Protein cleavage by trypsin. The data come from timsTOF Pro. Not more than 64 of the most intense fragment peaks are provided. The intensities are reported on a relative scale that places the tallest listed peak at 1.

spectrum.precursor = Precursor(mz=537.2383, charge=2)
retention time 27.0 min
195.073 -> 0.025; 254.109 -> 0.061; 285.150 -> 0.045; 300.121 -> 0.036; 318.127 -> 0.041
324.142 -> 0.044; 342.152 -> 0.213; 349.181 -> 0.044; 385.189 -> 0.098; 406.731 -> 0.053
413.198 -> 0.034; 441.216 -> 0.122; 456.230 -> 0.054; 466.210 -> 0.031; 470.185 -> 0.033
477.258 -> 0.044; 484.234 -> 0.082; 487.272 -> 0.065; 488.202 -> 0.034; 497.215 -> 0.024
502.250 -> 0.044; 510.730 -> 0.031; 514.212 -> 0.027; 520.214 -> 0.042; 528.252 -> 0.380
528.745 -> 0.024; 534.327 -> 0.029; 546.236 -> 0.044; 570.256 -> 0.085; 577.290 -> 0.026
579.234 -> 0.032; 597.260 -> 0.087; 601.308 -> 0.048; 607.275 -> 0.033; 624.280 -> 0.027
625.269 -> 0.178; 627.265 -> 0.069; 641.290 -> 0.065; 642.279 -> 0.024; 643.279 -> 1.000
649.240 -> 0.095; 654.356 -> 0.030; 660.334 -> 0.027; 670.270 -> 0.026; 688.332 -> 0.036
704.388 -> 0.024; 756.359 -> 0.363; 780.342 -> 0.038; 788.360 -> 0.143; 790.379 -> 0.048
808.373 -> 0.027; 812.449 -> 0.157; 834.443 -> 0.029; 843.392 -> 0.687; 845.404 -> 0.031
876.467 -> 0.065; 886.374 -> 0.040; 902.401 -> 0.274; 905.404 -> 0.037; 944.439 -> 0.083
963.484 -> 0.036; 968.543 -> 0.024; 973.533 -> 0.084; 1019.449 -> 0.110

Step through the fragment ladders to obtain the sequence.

Precursor neutral mass is 1072.462 Da (m/z 537.2383, charge state 2+).

In the y series, reading runs from the C-terminus and begins at water plus a proton (19.018):
y2 342.152: +323.134 = a gap (could be H + W, in either order)
y3 441.216: +99.064 = V
y4 528.252: +87.036 = S
y5 643.279: +115.027 = D
y6 756.359: +113.080 = L/I
y7 843.392: +87.033 = S
y8 944.439: +101.047 = T
What remains between the final y ion and the whole peptide (MH+)? 129.03 = E

Take a proton (1.007) as the start and read the b series from the N-terminus:
b? 318.127: +317.120 = a gap (could be M + W, in either order)
b? 546.236: +228.109 = a gap (could be D + L/I, or E + V, or M + P, in either order)

The steps fix ETSLDSV<323.134>, where a mass stands for residues that they leave open. Mass does not tell L from I, so L stands for either.

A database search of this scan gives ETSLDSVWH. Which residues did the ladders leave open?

WH weighs 323.138, for the gap of 323.134.
Calculated mass 1072.483 Da; observed 1072.462 Da.

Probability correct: 99%
What each peak is: b3 318.127; y2-H2O 324.142; y2 342.152; b4-H2O 413.198; y3 441.216; y4 528.252; b5 546.236; y5-H2O 625.269; y5 643.279; y6 756.359; y7 843.392; y8 944.439